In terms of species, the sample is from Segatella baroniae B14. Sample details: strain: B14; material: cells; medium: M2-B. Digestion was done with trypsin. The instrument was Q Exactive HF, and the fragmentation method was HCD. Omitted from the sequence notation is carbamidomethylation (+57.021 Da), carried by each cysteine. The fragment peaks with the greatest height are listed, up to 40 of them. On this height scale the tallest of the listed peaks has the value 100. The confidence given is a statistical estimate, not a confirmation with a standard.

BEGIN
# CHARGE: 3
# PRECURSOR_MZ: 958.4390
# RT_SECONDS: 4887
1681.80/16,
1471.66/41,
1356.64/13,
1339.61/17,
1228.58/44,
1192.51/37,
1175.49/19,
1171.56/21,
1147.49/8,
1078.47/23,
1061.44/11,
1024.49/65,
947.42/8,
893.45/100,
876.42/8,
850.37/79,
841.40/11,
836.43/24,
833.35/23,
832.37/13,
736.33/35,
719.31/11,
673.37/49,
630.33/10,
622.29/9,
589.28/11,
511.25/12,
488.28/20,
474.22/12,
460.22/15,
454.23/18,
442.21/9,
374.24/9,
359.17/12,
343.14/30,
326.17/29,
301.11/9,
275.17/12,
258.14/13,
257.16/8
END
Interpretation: NPFTFENPMNPIDQGFMGYGQNVQK
Chance of being right: 0.98
Mods: none; Elemental formula: C128H185N33O39S2; Calculated mass: 2872.2949 Da; Matched intensity: 97%; Cleavages seen: 18 of 24; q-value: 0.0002; Residues whose order the peaks leave open: N1-F3, F5-E6, P11-I12, G20-Q21, Q24-K25
What each peak is: y(2)-H2O = 257.16, y(2)-NH3 = 258.14, y(2) = 275.17, internal-DQG = 301.11, internal-PID = 326.17, internal-NPM = 343.14, b(3) = 359.17, y(3) = 374.24, b(4)-H2O = 442.21, internal-PIDQ = 454.23, b(4) = 460.22, y(4) = 488.28, internal-PIDQG = 511.25, b(5)-H2O = 589.28, internal-PFTFE = 622.29, y(6) = 673.37, b(6)-NH3 = 719.31, b(6) = 736.33, b(7)-H2O = 832.37, b(7)-NH3 = 833.35, y(7) = 836.43, y(15) 2+ = 841.40, b(7) = 850.37, y(8)-NH3 = 876.42, y(8) = 893.45, b(8) = 947.42, y(9) = 1024.49, b(9)-NH3 = 1061.44, b(9) = 1078.47, y(10) = 1171.56, b(10)-NH3 = 1175.49, b(10) = 1192.51, y(11) = 1228.58, y(12)-NH3 = 1339.61, y(12) = 1356.64, y(13) = 1471.66, y(15) = 1681.80